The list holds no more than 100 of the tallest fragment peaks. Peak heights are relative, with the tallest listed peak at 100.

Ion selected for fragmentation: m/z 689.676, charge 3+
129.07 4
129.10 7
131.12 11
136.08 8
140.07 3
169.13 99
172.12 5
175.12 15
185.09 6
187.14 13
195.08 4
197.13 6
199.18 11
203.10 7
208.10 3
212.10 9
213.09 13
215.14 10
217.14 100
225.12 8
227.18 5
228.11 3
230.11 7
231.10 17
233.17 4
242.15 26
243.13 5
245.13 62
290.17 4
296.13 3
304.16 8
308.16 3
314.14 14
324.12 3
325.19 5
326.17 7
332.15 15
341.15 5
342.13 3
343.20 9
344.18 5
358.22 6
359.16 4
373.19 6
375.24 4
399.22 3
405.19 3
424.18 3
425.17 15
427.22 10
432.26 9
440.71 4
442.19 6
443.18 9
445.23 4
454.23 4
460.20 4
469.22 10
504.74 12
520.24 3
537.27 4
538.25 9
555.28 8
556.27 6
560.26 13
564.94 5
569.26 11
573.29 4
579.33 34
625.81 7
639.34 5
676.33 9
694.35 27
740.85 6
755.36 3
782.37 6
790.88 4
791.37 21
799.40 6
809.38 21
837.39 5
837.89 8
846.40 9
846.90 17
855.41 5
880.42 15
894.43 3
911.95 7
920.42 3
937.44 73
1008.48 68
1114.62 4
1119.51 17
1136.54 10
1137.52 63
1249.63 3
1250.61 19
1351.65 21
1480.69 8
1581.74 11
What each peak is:
m/z 129.07: int. AG
m/z 175.12: y1
m/z 187.14: int. TI-CO
m/z 197.13: int. TI-H2O
m/z 203.10: int. TE-CO
m/z 212.10: int. QT-H2O
m/z 213.09: int. TE-H2O
m/z 215.14: int. TI
m/z 217.14: a2
m/z 230.11: int. QT
m/z 231.10: int. TE
m/z 242.15: int. LQ
m/z 243.13: int. IQ[Deamidated]
m/z 245.13: b2
m/z 290.17: y4++
m/z 304.16: y2
m/z 314.14: int. TET-H2O
m/z 325.19: int. LQT-H2O
m/z 326.17: int. ETI-H2O
m/z 332.15: int. TET
m/z 341.15: int. QTE-H2O
m/z 343.20: int. LQT
m/z 344.18: int. ETI
m/z 358.22: b3
m/z 359.16: int. QTE
m/z 373.19: int. MLQ
m/z 432.26: y3
m/z 440.71: y7++
m/z 445.23: int. TETI
m/z 460.20: int. QTET
m/z 469.22: y8++
m/z 504.74: y9++
m/z 520.24: int. DFKE
m/z 560.26: y10-H2O++
m/z 569.26: y10++
m/z 579.33: y4
m/z 625.81: y11++
m/z 676.33: y12++
m/z 694.35: y5
m/z 740.85: y13++
m/z 782.37: y14-H2O++
m/z 791.37: y14++
m/z 799.40: b7-H2O
m/z 809.38: y6
m/z 846.40: y15-H2O++
m/z 846.90: y15-NH3++
m/z 855.41: y15++
m/z 880.42: y7
m/z 911.95: y16++
m/z 920.42: y8-NH3
m/z 937.44: y8
m/z 1008.48: y9
m/z 1119.51: y10-H2O
m/z 1137.52: y10
m/z 1250.61: y11
m/z 1351.65: y12
m/z 1480.69: y13
m/z 1581.74: y14
Potential peptides:
1. LMLQTETIQ[Deamidated]AGADDFKER - secure, 99%
Elemental formula: C88H143N23O32S
Calculated mass: 2065.9990 Da
Backbone bonds with an ion: 16 of 17
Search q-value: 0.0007
Source protein: Phakinin (BFSP2, Q13515)
Position in protein: 174-191
Taxon: Homo sapiens
Measured neutral mass: 2066.006 Da

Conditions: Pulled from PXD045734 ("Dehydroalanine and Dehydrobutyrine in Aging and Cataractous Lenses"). The sample was obtained from Homo sapiens. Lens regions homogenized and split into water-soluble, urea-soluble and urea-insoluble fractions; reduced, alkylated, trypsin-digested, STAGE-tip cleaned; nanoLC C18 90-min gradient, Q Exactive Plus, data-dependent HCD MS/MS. Recorded for this sample: material: lens fiber cells; extract: urea-soluble fraction. Proteins were subjected to digestion with trypsin. The fragments were produced by HCD.